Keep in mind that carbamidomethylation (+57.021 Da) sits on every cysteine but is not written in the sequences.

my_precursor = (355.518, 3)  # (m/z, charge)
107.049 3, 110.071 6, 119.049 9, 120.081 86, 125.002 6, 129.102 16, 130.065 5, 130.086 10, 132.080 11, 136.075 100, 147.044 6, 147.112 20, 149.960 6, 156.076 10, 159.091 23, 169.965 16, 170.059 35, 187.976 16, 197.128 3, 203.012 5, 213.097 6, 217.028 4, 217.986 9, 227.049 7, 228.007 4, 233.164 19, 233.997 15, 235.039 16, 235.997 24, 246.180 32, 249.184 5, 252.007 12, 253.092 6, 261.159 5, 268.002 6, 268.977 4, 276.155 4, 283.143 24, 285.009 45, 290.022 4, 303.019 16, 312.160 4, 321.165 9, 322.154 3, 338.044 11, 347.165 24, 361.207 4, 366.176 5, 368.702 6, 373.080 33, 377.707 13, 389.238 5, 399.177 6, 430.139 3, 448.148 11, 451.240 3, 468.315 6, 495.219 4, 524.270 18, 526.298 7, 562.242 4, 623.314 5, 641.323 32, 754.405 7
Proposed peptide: YFLN[Deamidated]HIEK
Estimated probability: 99%
Modifications: deamidation on N4; Formula: C51H73N11O14; Matched intensity: 41%; Precursor neutral mass: 1063.532 Da; Order not fixed by the main ion series: none
Annotated peaks:
107.049 3 [none], 110.071 6 [H immonium], 119.049 9 [none], 120.081 86 [F immonium], 125.002 6 [none], 129.102 16 [y_1-H2O], 130.065 5 [none], 130.086 10 [y_1-NH3], 132.080 11 [none], 136.075 100 [Y immonium], 147.044 6 [none], 147.112 20 [y_1], 149.960 6 [none], 156.076 10 [none], 159.091 23 [none], 169.965 16 [none], 170.059 35 [none], 187.976 16 [none], 197.128 3 [none], 203.012 5 [none], 213.097 6 [none], 217.028 4 [none], 217.986 9 [none], 227.049 7 [none], 228.007 4 [none], 233.164 19 [none], 233.997 15 [none], 235.039 16 [none], 235.997 24 [none], 246.180 32 [none], 249.184 5 [none], 252.007 12 [none], 253.092 6 [none], 261.159 5 [none], 268.002 6 [none], 268.977 4 [none], 276.155 4 [y_2], 283.143 24 [a_2], 285.009 45 [none], 290.022 4 [none], 303.019 16 [none], 312.160 4 [y_5-H2O++], 321.165 9 [y_5++], 322.154 3 [none], 338.044 11 [none], 347.165 24 [none], 361.207 4 [none], 366.176 5 [internal-LN[Deamidated]H], 368.702 6 [y_6-H2O++], 373.080 33 [none], 377.707 13 [y_6++], 389.238 5 [y_3], 399.177 6 [none], 430.139 3 [none], 448.148 11 [none], 451.240 3 [y_7++], 468.315 6 [none], 495.219 4 [internal-N[Deamidated]HIE], 524.270 18 [none], 526.298 7 [y_4], 562.242 4 [none], 623.314 5 [y_5-H2O], 641.323 32 [y_5], 754.405 7 [y_6]

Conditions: The sample derives from Homo sapiens. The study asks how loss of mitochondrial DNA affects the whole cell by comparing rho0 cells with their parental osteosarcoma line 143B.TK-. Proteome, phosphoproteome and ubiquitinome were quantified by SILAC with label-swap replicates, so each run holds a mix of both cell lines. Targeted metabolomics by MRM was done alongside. Sample conditions: material: cells; strain: 143B.TK- and its rho0 derivative (mixed); method: SILAC labelling, Q Exactive; silac mix: rho0 cells versus parental 143B.TK- cells; fraction: pH 6. For digestion, trypsin was used. Tandem mass spectra were obtained by HCD.